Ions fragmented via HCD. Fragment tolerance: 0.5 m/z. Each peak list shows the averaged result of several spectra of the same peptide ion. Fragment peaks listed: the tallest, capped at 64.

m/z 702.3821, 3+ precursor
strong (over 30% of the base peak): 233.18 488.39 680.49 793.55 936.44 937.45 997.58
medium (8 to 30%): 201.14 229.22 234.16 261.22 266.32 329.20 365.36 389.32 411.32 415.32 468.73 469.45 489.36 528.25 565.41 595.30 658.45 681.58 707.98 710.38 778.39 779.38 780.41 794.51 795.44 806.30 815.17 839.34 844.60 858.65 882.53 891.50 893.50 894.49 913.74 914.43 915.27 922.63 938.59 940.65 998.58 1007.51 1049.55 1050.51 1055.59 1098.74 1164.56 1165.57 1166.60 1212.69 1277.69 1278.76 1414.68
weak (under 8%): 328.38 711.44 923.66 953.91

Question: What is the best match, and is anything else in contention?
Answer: L(+6)DNKPGYVNTGFIDAEVL(+6)K
P(correct): 0.99

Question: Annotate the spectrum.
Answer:
  936.44 y17^2
  997.58 y9
  680.49 y6
  793.55 y7
  1165.57 b11
  681.58 y6 M+1
  922.63 y8-H2O
  998.58 y9 M+1
  565.41 y5
  940.65 y8
  1007.51 b9
  893.50 b8
  1098.74 y10
  1212.69 y11
  1166.60 b11 M+1
  815.17 y15^2
  365.36 y3
  266.32 y2